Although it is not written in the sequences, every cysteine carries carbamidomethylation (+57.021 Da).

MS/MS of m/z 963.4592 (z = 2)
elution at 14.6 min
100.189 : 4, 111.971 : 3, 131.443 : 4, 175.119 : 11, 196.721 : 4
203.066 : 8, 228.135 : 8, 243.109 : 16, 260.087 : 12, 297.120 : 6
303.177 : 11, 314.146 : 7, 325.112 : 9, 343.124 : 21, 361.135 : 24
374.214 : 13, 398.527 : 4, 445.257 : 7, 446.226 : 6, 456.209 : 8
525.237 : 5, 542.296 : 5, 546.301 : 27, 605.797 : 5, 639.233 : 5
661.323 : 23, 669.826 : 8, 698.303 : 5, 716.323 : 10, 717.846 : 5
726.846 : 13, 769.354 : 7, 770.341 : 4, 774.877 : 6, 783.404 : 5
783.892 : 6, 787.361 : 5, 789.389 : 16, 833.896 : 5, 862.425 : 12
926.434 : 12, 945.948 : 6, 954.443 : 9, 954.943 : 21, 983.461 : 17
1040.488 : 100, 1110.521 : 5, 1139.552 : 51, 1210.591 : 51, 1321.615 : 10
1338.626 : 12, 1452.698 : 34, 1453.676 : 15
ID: SDGTINQAVGGHQDTAAGAR (99%)
Modifications: none
Matched intensity: 87%
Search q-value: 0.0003
Order not fixed by the main ion series: S1-D2, G18-A19
Fragment matches: y11 = 1040.488, y12 = 1139.552, y13 = 1210.591, y15 = 1452.698, y6 = 546.301, b4 = 361.135, y7 = 661.323, prec-NH3++ = 954.943, b4-H2O = 343.124, y10 = 983.461, y8 = 789.389, int. NQ = 243.109, y15++ = 726.846, y4 = 374.214, y18++ = 862.425, y9 = 926.434, b3 = 260.087, y14 = 1338.626, y3 = 303.177, y1 = 175.119, b7 = 716.323, y14-NH3 = 1321.615, prec-H2O++ = 954.443, b2 = 203.066, b5-H2O = 456.209, y14++ = 669.826, int. IN = 228.135, int. NQA = 314.146, y5 = 445.257, b8-H2O = 769.354, y16-NH3++ = 774.877, y15-H2O++ = 717.846, b8 = 787.361, y13++ = 605.797, y16++ = 783.404, b7-H2O = 698.303, b8-NH3 = 770.341

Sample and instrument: The protease here was trypsin. The instrument was Q Exactive HF, and the fragmentation method was HCD.